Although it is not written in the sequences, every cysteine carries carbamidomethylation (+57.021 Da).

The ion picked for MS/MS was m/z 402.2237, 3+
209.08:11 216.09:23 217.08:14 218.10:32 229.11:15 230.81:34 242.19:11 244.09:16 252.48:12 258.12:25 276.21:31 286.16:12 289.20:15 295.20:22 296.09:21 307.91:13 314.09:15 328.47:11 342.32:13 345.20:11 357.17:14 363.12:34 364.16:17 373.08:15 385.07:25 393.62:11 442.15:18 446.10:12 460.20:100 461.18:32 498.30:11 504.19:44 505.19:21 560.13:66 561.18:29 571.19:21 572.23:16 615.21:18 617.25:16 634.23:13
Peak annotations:
- 363.12: y3 +SEK
- 460.20: y4 +P
- 230.81: y4^2
- 504.19: b4
- 617.25: b5 +L
- 373.08: b6^2 +Q
- 442.15: y4-H2O
- 258.12: b2-H2O or y2-H2O
- 276.21: y2 or b2
- 461.18: y4 isotope
Putative IDs:
#1 FKLDLQPSEK, high
Molecular formula: C55H89N13O17; Precursor error: -0.6 ppm; Bonds covered: 4 of 9; Stretches of unproven order: F1-D4, S8-K10

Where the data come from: The sample derives from Bacillus subtilis subsp. subtilis NCIB 3610 = ATCC 6051 = DSM 10. Sample details: strain: NCIB 3610; material: pellicle biofilm cells; time: 28 h. Protease: trypsin. Dissociation method: HCD. Expect fragment mass errors of up to 0.5 m/z.